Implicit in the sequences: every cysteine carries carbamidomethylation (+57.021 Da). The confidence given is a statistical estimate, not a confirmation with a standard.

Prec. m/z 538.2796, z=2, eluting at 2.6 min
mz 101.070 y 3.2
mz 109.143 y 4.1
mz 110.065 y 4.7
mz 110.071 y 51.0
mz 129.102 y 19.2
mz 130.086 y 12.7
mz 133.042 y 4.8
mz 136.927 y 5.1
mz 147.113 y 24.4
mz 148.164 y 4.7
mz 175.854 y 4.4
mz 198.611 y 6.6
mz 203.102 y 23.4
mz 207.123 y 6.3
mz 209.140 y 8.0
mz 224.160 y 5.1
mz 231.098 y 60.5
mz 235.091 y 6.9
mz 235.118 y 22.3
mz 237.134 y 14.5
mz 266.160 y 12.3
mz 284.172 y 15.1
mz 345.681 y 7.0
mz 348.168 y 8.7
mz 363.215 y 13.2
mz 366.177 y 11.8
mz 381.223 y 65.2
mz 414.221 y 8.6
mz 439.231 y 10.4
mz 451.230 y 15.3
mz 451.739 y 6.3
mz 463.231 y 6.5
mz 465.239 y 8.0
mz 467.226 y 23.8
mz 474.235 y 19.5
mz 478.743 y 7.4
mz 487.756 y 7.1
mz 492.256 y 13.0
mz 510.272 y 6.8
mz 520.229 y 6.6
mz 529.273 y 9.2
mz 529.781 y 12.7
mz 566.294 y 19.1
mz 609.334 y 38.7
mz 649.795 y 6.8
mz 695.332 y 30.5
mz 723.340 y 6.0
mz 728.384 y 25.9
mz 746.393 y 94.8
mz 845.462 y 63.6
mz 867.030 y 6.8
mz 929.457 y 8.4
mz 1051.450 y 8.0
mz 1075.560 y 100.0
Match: TEVHVEPHK (confident, 99%)
Calculated monoisotopic mass: 1074.5458 Da | Precursor error: -1.1 ppm | Explained intensity: 84% | Neutral mass: 1074.545 Da | Stretches of unproven order: none
Peak assignments: immonium H (110.071), y1-H2O (129.102), y1-NH3 (130.086), y1 (147.113), a2 (203.102), internal-PH-CO (207.123), internal-VH-CO (209.140), b2 (231.098), internal-PH (235.118), internal-VH (237.134), y2-H2O (266.160), y2 (284.172), b6^2 (348.168), y3-H2O (363.215), internal-EVH (366.177), y3 (381.223), a4 (439.231), internal-HVEP (463.231), b4 (467.226), y8-H2O^2 (478.743), y8^2 (487.756), y4-H2O (492.256), y4 (510.272), parent-H2O^2 (529.273), b5 (566.294), y5 (609.334), b6 (695.332), y6-H2O (728.384), y6 (746.393), y7 (845.462), b8 (929.457), parent (1075.560)

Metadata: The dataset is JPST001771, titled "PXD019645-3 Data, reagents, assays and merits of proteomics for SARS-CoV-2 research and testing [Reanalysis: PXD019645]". The sample: material: cells. Cleavage enzyme: trypsin. Measured on Orbitrap Fusion Lumos.